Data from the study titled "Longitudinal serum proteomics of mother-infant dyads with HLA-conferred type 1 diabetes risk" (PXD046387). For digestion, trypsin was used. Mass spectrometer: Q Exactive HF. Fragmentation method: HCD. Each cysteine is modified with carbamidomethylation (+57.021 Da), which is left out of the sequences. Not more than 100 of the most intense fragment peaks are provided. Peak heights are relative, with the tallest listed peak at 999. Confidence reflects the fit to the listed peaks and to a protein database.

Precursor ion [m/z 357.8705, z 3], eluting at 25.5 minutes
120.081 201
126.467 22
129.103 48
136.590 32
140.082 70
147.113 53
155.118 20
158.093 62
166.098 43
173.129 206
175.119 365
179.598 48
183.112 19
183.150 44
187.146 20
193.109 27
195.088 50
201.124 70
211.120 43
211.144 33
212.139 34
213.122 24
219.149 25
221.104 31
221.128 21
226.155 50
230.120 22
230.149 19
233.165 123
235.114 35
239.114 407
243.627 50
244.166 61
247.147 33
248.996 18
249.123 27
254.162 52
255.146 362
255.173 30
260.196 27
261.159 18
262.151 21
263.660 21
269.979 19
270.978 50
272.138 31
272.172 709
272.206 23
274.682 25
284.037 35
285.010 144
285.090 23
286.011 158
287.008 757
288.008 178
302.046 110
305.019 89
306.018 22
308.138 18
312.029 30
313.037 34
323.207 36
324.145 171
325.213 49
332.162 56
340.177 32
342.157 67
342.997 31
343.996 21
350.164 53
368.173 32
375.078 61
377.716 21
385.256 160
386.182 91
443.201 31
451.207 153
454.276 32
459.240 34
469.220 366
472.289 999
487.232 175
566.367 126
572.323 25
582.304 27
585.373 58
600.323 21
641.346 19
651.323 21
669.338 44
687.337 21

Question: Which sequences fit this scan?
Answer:
- HTFTLSLPR, 0.99

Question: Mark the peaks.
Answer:
y4 472.289
y2 272.172
b2 239.114
b4-H2O 469.220
y1 175.119
y2-NH3 255.146
int LS-CO 173.129
imm F 120.081
b4 487.232
y3 385.256
b3 386.182
int LS 201.124
y1-NH3 158.093
y5 585.373
y2-H2O 254.162
int LP-CO 183.150
b6-H2O 669.338
a2 211.120
b4-H2O²⁺ 235.114
int LP 211.144
y2²⁺ 136.590
y4-H2O 454.276
b3-H2O 368.173
b2-H2O 221.104
b5-H2O 582.304
int TF 249.123
int TF-CO 221.128
int LS-H2O 183.112

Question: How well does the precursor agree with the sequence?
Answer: Error in ppm: +2.2 (calculated m/z 357.8697).

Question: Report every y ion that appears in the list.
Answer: y1, y2, y3, y4 and y5.

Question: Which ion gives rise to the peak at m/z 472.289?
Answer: The peak at m/z 472.289 is y4: the last 4 residues (SLPR), charge 1+.

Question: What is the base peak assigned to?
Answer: Identity of m/z 472.289: y4 - the last 4 residues (SLPR), charge 1+.